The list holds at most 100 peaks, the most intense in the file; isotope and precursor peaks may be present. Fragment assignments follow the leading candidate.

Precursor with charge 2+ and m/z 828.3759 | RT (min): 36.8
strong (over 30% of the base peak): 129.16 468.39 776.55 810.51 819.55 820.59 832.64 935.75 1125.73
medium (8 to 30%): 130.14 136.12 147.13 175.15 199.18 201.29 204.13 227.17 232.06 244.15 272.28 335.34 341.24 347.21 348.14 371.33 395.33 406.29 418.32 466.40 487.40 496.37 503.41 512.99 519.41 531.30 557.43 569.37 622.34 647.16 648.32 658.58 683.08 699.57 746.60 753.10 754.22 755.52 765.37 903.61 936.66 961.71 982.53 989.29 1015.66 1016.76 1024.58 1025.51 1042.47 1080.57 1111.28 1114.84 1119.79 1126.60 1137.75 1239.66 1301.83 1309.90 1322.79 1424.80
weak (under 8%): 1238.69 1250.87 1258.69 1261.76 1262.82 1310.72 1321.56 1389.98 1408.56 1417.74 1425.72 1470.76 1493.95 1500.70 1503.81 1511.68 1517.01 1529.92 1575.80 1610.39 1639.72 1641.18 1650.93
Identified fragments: 147.13: y1+, 1024.58: y10+, 512.99: y10++, 1125.73: y11+, 1238.69: y12+, 1309.90: y13+, 1424.80: y14+, 232.06: b2+, 347.21: b3+, 418.32: b4+, 531.30: b5+, 129.16: y1-H2O+, 519.41: y5-H2O+, 204.13: a2+, 503.41: a5+, 819.55: precursor-H2O++, 1025.51: y10+ isotope, 1126.60: y11+ isotope, 1310.72: y13+ isotope, 1425.72: y14+ isotope
Top candidate: C(+57.02)ADALTGTDLTSSSEK - good, 90%
Modifications: carbamidomethylation on C1 | Monoisotopic mass: 1654.7356 Da | Precursor mass error: +1.0 ppm | Share of listed intensity explained: 29% | Bonds covered: 6 of 15 | Precursor neutral mass: 1654.737 Da

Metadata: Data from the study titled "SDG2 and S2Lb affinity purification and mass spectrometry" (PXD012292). This one is from Arabidopsis thaliana. Sample details: material: seedlings; time: 10 days old. Digestion enzyme: trypsin. Recorded on Orbitrap Fusion. Fragments were measured at unit resolution, so match them within 0.5 m/z.